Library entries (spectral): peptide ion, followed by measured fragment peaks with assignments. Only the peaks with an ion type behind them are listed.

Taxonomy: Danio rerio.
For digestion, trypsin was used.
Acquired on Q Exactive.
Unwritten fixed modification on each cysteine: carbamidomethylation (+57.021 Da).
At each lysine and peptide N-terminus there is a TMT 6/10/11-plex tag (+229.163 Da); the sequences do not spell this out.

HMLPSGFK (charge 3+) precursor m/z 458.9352
• 104.053 | 241 [imm(M)]
• 110.072 | 340 [imm(H)]
• 120.081 | 146 [imm(F)]
• 230.170 | 927 [tag ion]
• 339.235 | 180 [a1]
• 367.229 | 816 [b1]
• 376.276 | 1000 [y1]
• 470.274 | 117 [a2]
• 498.270 | 576 [b2]
• 523.346 | 144 [y2]
• 580.369 | 239 [y3]
• 611.353 | 48 [b3]
• 667.397 | 410 [y4]
Probability correct: 99%

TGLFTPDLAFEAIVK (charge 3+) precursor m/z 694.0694
• 120.081 | 1000 [imm(F)]
• 213.087 | 241 [internal-PD]
• 230.170 | 266 [tag ion]
• 376.277 | 729 [y1]
• 475.344 | 659 [y2]
• 501.325 | 260 [b3]
• 588.430 | 263 [y3]
• 648.393 | 324 [b4]
• 749.440 | 900 [b5]
• 961.519 | 862 [b7]
Probability correct: 99%

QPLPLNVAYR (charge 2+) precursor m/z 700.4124
• 136.076 | 188 [imm(Y)]
• 158.093 | 94 [y1-NH3]
• 175.119 | 322 [y1]
• 183.150 | 123 [internal-PL-CO]
• 211.144 | 148 [internal-PL]
• 230.170 | 1000 [tag ion]
• 321.156 | 35 [y2-NH3]
• 325.187 | 332 [internal-PLN]
• 330.234 | 460 [a1]
• 338.183 | 77 [y2]
• 358.229 | 559 [b1]
• 392.193 | 37 [y3-NH3]
• 424.256 | 88 [internal-PLNV]
• 455.282 | 72 [b2]
• 495.293 | 100 [internal-PLNVA]
• 540.372 | 95 [a3]
• 568.366 | 271 [b3]
• 778.504 | 80 [b5]
• 832.467 | 267 [y7]
• 892.547 | 107 [b6]
• 945.548 | 75 [y8]
• 991.617 | 30 [b7]
• 1042.605 | 608 [y9]
Probability correct: 99%